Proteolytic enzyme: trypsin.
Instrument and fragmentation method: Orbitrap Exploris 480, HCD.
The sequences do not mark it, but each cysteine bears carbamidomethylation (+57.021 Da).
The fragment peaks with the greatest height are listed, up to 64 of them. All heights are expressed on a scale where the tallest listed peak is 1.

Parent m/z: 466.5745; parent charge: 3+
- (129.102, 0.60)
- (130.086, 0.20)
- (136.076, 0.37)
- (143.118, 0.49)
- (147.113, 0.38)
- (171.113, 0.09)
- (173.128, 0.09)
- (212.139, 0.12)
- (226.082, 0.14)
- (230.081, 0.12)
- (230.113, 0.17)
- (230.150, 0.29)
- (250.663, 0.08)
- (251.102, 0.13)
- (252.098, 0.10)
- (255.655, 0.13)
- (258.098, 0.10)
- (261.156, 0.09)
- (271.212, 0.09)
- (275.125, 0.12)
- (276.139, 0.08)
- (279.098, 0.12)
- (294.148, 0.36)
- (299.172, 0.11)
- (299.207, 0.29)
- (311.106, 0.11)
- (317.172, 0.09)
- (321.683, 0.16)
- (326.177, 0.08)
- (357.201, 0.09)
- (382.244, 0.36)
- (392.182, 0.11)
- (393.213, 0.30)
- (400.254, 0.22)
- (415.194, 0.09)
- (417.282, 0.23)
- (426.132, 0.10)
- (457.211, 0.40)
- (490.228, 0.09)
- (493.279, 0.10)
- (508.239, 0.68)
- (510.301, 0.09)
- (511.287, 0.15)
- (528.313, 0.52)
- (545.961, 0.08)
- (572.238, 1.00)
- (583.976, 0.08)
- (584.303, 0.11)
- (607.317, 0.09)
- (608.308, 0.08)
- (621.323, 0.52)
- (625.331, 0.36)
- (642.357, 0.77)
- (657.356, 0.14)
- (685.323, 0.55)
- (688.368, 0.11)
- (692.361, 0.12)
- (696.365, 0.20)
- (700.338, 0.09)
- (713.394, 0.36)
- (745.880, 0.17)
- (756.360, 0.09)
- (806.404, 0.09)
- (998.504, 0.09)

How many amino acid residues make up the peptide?
12 residues in total.

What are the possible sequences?
1. KGITQNALDYM[Oxidation]K [99%]

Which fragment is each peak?
147.113 y1 | 294.148 y2 | 457.211 y3 | 572.238 y4 | 685.323 y5 | 756.360 y6 | 299.207 b3 | 400.254 b4 | 528.313 b5 | 642.357 b6 | 321.683 b6++ | 713.394 b7 | 357.201 b7++ | 129.102 y1-H2O | 130.086 y1-NH3 | 230.150 y2-CH4SO | 276.139 y2-H2O | 393.213 y3-CH4SO | 508.239 y4-CH4SO | 621.323 y5-CH4SO | 692.361 y6-CH4SO | 806.404 y7-CH4SO | 382.244 b4-H2O | 510.301 b5-H2O | 511.287 b5-NH3 | 255.655 b5-H2O++ | 625.331 b6-NH3 | 696.365 b7-NH3 | 271.212 a3 | 143.118 internal GI-CO | 171.113 internal GI | 230.113 internal TQ | 251.102 internal DY-CO | 279.098 internal DY | 299.172 internal NAL | 311.106 internal YM[Oxidation] | 392.182 internal LDY | 415.194 internal TQNA | 426.132 internal DYM[Oxidation] | 136.076 imm. Y

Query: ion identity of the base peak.
The ion observed at m/z 572.238 is y4. It represents the last 4 residues (DYMK), charge 1+.

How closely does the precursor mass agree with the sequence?
The calculated m/z equals 466.5746; accordingly, the error equals -0.3 ppm.

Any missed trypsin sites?
1, on the C-terminal side of K1.